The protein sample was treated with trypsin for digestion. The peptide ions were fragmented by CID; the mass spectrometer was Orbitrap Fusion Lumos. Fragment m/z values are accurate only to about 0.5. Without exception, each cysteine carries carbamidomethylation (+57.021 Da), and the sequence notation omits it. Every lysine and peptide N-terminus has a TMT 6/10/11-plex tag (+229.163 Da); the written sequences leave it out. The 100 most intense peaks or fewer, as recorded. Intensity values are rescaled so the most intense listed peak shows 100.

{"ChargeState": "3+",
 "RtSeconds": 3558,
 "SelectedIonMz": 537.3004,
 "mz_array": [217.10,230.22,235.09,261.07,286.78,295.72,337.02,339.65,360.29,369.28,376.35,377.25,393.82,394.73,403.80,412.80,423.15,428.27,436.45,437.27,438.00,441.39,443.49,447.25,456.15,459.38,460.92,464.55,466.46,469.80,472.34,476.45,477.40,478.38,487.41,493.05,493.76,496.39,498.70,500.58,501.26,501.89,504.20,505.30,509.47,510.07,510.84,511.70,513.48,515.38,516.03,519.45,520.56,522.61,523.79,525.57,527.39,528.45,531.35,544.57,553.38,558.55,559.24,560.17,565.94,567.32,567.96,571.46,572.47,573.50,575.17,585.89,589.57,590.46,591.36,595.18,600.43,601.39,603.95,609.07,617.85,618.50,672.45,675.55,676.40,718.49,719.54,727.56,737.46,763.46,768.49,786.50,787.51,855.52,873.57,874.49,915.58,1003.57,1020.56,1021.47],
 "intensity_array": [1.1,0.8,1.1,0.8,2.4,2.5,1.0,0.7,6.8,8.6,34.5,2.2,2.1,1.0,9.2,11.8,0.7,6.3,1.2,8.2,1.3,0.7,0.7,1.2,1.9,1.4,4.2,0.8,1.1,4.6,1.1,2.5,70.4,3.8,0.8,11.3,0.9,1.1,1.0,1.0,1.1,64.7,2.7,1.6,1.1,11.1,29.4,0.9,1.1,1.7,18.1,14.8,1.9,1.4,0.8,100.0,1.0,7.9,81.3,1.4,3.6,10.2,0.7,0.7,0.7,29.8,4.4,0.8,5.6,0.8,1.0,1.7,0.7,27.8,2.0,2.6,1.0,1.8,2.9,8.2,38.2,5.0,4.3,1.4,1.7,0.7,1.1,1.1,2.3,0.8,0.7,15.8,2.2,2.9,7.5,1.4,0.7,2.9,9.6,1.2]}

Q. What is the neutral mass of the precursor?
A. 1608.879 Da; that is (m/z − 1.00728) times 3.

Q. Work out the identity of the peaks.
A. 376.35 = y1 +K; 477.40 = y2 +T; 590.46 = y3 +L; 295.72 = y3++; 737.46 = y4 +M[Oxidation]; 369.28 = y4++; 412.80 = y5++ +S; 469.80 = y6++ +N; 672.45 = b4; 786.50 = b5 +N; 393.82 = b5++; 873.57 = b6 +S; 437.27 = b6++; 1020.56 = b7 +M[Oxidation]; 510.84 = b7++; 567.32 = b8++ +L; 617.85 = b9++ +T; 572.47 = y3-H2O; 403.80 = y5-H2O++; 460.92 = y6-H2O++; 855.52 = b6-H2O; 428.27 = b6-H2O++; 1003.57 = b7-NH3; 501.89 = b7-H2O++; 558.55 = b8-H2O++; 609.07 = b9-H2O++; 531.35 = precursor-H2O+++; 377.25 = y1 iso1; 478.38 = y2 iso1; 573.50 = y3-H2O iso1; 591.36 = y3 iso1; 787.51 = b5 iso1; 874.49 = b6 iso1; 1021.47 = b7 iso1

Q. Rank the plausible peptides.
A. LEEANSM[Oxidation]LTK
Conf.: 99%
Other contenders: none close

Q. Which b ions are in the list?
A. b4, b5, b6, b7, b8 and b9.

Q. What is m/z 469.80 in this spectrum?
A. What appears at m/z 469.80 is y6++, namely the last 6 residues (NSMLTK), charge 2+.

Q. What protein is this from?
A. Rho-associated protein kinase 1 (ROCK1, Q13464), residues 941 to 950.